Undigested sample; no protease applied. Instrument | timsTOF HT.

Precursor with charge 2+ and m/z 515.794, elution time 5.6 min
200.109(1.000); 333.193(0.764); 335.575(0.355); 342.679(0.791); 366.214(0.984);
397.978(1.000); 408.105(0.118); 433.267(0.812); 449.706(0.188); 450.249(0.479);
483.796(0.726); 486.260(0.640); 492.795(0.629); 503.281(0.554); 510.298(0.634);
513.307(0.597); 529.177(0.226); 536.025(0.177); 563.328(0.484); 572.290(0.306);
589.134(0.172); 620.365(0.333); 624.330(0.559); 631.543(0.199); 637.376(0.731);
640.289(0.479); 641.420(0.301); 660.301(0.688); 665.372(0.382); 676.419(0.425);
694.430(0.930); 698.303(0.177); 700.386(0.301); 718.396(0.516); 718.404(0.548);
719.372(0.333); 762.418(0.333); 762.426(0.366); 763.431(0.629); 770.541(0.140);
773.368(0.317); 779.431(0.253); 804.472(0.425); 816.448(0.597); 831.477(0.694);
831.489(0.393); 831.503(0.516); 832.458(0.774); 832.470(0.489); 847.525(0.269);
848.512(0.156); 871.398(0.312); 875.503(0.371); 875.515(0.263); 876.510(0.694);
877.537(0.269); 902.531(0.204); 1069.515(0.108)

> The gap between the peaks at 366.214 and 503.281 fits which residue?
The residue matching the gap of 137.067 is histidine (H), residue mass 137.059.

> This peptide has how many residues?
Residues: 9.

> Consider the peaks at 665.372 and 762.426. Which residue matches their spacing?
A difference of 97.054 is observed; it matches proline (P), residue mass 97.053.

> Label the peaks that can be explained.
  333.193 b_6++
  366.214 y_3+
  450.249 internal KSHP
  503.281 y_4+
  510.298 b_5-H2O+
  572.290 y_5-H2O+
  637.376 a_6+
  665.372 b_6+
  700.386 y_6-H2O+
  718.396 y_6+
  762.426 b_7+
  831.489 y_7+
  875.515 b_8+

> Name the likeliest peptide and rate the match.
* AQLKSHPIH 0.99

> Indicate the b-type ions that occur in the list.
b6, b7 and b8.

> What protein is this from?
Pantetheinase (Vnn1, Q9Z0K8), residues 304 to 312.